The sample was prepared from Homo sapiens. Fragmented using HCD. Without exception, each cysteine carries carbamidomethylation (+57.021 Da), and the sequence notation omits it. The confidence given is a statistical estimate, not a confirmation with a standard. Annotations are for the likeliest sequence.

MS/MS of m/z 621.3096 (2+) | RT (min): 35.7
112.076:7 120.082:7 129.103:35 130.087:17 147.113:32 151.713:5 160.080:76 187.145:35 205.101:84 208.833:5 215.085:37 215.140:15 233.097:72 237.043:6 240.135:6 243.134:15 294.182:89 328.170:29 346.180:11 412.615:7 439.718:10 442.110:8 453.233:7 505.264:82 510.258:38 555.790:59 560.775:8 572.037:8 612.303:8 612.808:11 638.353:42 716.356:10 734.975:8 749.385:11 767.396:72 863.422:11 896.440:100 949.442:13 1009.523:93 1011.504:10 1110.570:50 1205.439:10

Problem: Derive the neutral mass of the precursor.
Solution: Neutral mass: 1240.605 Da; formula: (m/z − 1.00728) × 2.

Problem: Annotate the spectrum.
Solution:
- 896.44: y7+
- 1009.52: y8+
- 294.18: y2+
- 205.10: a2+
- 505.26: y8++
- 233.10: b2+
- 767.40: y6+
- 555.79: y9++
- 1110.57: y9+
- 638.35: y5+
- 510.26: y4+
- 215.09: b2-H2O+
- 129.10: y1-H2O+
- 187.15: internal TL-CO
- 147.11: y1+
- 328.17: b3-H2O+
- 130.09: y1-NH3+
- 243.13: internal LE
- 215.14: internal TL
- 749.39: y6-H2O+
- 612.81: p-H2O++ isotope
- 346.18: b3+
- 439.72: y7-H2O++
- 612.30: p-H2O++
- 120.08: imm(F)

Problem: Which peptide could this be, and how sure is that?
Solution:
1. MTLEEKSEFK 99%

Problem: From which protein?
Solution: Neuronal-specific septin-3 (SEPTIN3, Q9UH03), residues 212 to 221.

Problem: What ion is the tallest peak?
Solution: It is y7+ at m/z 896.440: the last 7 residues (EEKSEFK), charge 1+.